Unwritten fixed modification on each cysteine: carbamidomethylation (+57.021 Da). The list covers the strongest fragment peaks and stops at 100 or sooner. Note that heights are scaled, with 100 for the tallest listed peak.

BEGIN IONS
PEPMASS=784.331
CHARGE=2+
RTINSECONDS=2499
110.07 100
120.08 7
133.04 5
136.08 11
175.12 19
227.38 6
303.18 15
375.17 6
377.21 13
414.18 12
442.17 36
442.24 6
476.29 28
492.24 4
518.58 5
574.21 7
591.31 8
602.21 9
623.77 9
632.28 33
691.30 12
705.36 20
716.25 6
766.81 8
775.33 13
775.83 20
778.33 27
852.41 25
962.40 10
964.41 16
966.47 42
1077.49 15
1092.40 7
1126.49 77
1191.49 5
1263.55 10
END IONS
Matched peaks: 175.12 y1; 377.21 y3; 476.29 y4; 591.31 y5; 705.36 y6; 852.41 y7; 966.47 y8; 1126.49 y9; 1263.55 y10; 632.28 y10++; 442.17 b3; 602.21 b4; 716.25 b5; 1092.40 b8; 623.77 y10-NH3++; 414.18 a3; 574.21 a4; 775.33 p-H2O++; 775.83 p-NH3++; 110.07 imm. H; 120.08 imm. F; 133.04 imm. C(cam)
Call: [Formyl]-FEHCNFNDVTTR, probability 90%
Mods: formylation on the N-terminus; Elemental formula: C66H94N20O23S; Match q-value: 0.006; Measured neutral mass: 1566.647 Da

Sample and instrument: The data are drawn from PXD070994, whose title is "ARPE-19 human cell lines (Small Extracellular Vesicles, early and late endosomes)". The sample comes from Homo sapiens. Sample conditions: strain: ARPE-19; material: small extracellular vesicles. enzyme=trypsin. What were the spectra measured on? Q Exactive HF.